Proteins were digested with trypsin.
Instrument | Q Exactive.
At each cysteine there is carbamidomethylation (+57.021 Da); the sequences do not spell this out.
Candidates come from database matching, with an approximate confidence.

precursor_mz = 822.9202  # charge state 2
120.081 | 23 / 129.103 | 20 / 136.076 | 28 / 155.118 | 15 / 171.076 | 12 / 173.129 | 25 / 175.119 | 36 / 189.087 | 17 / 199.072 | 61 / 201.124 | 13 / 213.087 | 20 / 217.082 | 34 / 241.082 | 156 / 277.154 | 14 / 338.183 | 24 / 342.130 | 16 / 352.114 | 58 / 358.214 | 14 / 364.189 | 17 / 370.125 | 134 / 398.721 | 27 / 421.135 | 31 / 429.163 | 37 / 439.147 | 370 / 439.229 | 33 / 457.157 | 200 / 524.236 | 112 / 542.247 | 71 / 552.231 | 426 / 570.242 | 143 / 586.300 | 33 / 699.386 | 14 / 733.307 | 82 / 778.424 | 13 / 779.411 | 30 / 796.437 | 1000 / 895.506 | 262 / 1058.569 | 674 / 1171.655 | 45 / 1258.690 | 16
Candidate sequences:
  QEESIYVPLFTYR: high
Modified residues: none | Monoisotopic mass: 1643.8195 Da | Precursor error: +3.8 ppm | Share of listed intensity explained: 73% | Cleavages seen: 10 of 12 | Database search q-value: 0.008 | Specificity: one end was not made by the enzyme
Fragment matches: y1 +R (175.119) | y2 +Y (338.183) | y3 +T (439.229) | y4 +F (586.300) | y5 +L (699.386) | y6 +P (796.437) | y6++ (398.721) | y7 +V (895.506) | y8 +Y (1058.569) | y9 +I (1171.655) | y10 +S (1258.690) | y6-H2O (778.424) | y6-NH3 (779.411) | b2-NH3 (241.082) | b3-NH3 (370.125) | b4-NH3 (457.157) | b5-NH3 (570.242) | b6-NH3 (733.307) | int. SI-CO (173.129) | int. ES-CO (189.087) | int. ES-H2O (199.072) | int. SI (201.124) | int. ES (217.082) | int. IY (277.154) | int. PLF (358.214) | int. SIY (364.189) | F immonium (120.081) | Y immonium (136.076)